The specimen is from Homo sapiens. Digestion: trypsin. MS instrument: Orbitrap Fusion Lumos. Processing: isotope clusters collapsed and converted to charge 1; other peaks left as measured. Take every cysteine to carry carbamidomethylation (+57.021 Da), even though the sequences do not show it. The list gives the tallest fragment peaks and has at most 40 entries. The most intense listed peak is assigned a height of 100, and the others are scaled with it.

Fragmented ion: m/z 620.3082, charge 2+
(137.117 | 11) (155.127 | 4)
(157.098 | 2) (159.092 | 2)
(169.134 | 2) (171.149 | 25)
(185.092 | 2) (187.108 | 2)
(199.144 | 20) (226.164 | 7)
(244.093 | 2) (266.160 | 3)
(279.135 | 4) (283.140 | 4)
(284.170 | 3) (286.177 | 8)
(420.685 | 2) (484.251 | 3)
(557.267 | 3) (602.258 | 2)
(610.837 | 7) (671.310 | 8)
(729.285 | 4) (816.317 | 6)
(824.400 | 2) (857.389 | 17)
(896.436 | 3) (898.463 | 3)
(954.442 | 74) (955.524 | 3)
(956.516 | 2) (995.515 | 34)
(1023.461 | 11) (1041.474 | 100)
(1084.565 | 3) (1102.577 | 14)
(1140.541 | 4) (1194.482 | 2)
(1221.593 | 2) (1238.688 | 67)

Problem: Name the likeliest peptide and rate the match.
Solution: VVSPWNSEDAK(+8), almost certain

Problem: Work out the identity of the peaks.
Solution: y9 = 1041.474, y8 = 954.442, a2 = 171.149, b2 = 199.144, y7 = 857.389, y1-H2O = 137.117, y9-H2O = 1023.461, b3 = 286.177, y6 = 671.310, y2 = 226.164, int. PWNSED = 729.285, y5 2+ = 279.135, y10 = 1140.541, y1 = 155.127, y5 = 557.267, immonium W = 159.092, int. SP-CO = 157.098, int. SP = 185.092, y7-NH3 2+ = 420.685, int. VS = 187.108

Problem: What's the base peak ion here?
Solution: The ion y9 gives the peak at m/z 1041.474; it corresponds to the last 9 residues (SPWNSEDAK), charge 1+.